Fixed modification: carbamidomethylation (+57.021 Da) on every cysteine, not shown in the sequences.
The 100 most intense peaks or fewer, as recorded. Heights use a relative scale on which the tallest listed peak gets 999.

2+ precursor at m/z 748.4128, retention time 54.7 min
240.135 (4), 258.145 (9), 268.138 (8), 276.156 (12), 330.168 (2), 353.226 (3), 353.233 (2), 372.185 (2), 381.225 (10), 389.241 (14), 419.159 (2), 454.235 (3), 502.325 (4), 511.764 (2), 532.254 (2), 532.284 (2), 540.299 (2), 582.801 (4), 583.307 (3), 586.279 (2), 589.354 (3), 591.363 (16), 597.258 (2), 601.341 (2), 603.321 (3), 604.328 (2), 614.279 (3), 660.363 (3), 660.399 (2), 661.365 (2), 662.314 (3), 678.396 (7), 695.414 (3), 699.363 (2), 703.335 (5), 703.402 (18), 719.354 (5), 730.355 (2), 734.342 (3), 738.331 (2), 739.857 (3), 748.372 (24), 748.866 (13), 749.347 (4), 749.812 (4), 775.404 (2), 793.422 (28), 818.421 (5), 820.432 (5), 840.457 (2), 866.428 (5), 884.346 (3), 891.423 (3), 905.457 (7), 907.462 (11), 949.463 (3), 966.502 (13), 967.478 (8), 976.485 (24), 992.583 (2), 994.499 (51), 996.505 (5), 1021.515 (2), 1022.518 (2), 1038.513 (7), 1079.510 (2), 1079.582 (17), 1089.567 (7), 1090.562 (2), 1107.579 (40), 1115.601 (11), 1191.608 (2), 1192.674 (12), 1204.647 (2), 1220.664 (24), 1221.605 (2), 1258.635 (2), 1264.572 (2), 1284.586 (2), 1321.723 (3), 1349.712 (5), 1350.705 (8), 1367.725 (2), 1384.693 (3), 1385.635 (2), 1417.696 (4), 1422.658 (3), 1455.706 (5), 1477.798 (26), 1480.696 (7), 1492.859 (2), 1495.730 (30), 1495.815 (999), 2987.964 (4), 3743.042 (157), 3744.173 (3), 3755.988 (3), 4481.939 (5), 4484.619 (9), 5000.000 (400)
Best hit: (pyro)-QRIPLSDNSIIEK (prob. 0.90)
Molecular formula: C65H110N18O22
Monoisotopic mass: 1494.8042 Da
Precursor error: +4.6 ppm
Intensity explained: 62%
Residues whose order the peaks leave open: Q1-R2, P4-L5
Labelled peaks: 1495.815 (p) | 994.499 (b9) | 1107.579 (b10) | 793.422 (b7) | 1220.664 (b11) | 976.485 (b9-18) | 703.402 (y6) | 1079.582 (a10) | 591.363 (b5) | 389.241 (y3) | 966.502 (a9) | 276.156 (y2) | 1192.674 (a11) | 907.462 (b8) | 1115.601 (y10) | 381.225 (b3) | 258.145 (y2-18) | 1350.705 (b12 13C) | 268.138 (b2) | 905.457 (y8) | 678.396 (b6) | 1089.567 (b10-18) | 818.421 (y7) | 1349.712 (b12) | 502.325 (y4) | 454.235 (b8(2+)) | 1321.723 (a12) | 589.354 (y5) | 353.233 (a3) | 775.404 (b7-18) | 1090.562 (b10-18 13C)

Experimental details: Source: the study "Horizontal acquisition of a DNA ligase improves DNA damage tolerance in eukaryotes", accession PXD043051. Sample source (organism): Adineta vaga. Experimental condition: material: whole animal soluble protein extract. Protease for the digest: trypsin. Tandem mass spectra were obtained on timsTOF Pro.